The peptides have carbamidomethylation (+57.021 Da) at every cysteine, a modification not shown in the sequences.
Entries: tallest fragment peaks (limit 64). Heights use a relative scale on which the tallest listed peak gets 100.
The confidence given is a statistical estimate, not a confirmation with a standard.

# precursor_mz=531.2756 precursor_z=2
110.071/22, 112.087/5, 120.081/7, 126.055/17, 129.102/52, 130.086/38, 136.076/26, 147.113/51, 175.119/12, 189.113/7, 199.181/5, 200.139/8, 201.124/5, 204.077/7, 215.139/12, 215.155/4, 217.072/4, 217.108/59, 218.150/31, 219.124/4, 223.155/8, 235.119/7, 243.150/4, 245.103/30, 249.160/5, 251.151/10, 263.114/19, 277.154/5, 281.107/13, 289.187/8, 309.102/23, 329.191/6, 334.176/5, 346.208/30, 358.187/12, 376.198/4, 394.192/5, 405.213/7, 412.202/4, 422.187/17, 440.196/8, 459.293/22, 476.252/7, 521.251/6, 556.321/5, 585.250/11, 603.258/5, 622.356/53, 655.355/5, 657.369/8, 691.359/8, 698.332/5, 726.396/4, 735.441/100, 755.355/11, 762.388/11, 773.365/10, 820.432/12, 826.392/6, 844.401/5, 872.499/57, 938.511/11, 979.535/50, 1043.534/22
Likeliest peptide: [Acetyl]-M[Oxidation]HLYLGAAK (strong, 90%)
PTMs: acetylation on the N-terminus and oxidation on M1
Precursor error: -0.9 ppm
Intensity explained: 65%
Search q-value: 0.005
Neutral mass: 1060.537 Da
Stretches of unproven order: none
Fragment assignments: 735.44 (y7); 872.50 (y8); 622.36 (y6); 129.10 (y1-H2O); 147.11 (y1); 130.09 (y1-NH3); 218.15 (y2); 346.21 (y4); 136.08 (imm Y); 309.10 (b2-H2O); 110.07 (imm H); 459.29 (y5); 263.11 (b2-CH4SO); 422.19 (b3-H2O); 755.36 (b6-H2O); 585.25 (b4-H2O); 251.15 (internal-HL); 773.37 (b6); 440.20 (b3); 200.14 (y2-H2O); 289.19 (y3); 223.16 (internal-HL-CO); 405.21 (internal-YLGA); 826.39 (b7-H2O); 334.18 (internal-YLG); 201.12 (y2-NH3); 249.16 (internal-LY-CO); 844.40 (b7); 603.26 (b4); 277.15 (internal-LY); 698.33 (b5-H2O); 412.20 (a3); 376.20 (b3-CH4SO)

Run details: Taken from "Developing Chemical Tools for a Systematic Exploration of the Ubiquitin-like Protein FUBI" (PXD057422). The analysed material came from Homo sapiens. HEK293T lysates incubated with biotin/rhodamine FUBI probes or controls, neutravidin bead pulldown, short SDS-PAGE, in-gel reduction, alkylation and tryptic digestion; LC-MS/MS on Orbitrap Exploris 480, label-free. The sample: strain: HEK293T; material: cell lysate pulldown; extract: neutravidin affinity pulldown. Protease for the digest: trypsin. Mass spectrometer used: Orbitrap Exploris 480. These are deconvoluted peaks, so an ion of higher charge, the precursor included, can appear at its 1+ m/z.